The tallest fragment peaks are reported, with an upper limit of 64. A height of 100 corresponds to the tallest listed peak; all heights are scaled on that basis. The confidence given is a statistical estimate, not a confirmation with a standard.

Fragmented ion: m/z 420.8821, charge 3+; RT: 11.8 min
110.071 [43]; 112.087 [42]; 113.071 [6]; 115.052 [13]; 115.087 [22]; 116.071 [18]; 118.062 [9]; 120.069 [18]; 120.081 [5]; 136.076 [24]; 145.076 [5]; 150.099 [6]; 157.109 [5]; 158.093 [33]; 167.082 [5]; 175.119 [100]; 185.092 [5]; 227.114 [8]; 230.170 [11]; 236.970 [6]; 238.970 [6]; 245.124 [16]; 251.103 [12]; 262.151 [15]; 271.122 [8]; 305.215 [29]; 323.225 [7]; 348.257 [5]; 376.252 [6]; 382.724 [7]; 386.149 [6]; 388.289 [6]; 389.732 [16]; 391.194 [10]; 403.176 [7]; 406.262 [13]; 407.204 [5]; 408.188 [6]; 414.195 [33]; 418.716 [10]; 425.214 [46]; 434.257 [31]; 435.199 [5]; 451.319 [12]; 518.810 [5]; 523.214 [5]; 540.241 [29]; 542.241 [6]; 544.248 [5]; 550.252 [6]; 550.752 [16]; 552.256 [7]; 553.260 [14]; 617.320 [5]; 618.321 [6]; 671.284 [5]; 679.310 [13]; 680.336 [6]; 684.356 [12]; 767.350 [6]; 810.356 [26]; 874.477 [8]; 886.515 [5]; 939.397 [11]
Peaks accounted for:
ion	m/z
y1	175.12
y2	262.15
y3	425.21
y4	540.24
y6^2	414.20
b1	434.26
b4^2	418.72
y1-H2O	157.11
y1-NH3	158.09
y2-NH3	245.12
y3-H2O	407.20
y3-NH3	408.19
y4-NH3	523.21
y5-NH3	679.31
y6-NH3	810.36
a1	406.26
internal YS	251.10
internal MRD	403.18
internal RDY	435.20
imm. R-NH3	112.09
imm. Y	136.08
intact tag	305.22
Possible sequences:
  [TMTpro]-EMRDYSR (confidence 99%)
Modifications: a TMTpro tag on the N-terminus
Mass error: -0.7 ppm
Share of listed intensity explained: 56%
Bonds covered: 5 of 6
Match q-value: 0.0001
Protein: Zinc finger CCCH domain-containing protein 13 (ZC3H13, Q5T200)
Location: 481-487
Precursor neutral mass: 1259.624 Da

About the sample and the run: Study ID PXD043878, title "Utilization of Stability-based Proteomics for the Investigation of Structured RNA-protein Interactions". organism=Homo sapiens. Conditions of this sample: strain: LNCaP; material: nuclear lysate. The peptides result from digestion with trypsin. Mass spectrometer: Orbitrap Exploris 480. Fragmentation method: HCD.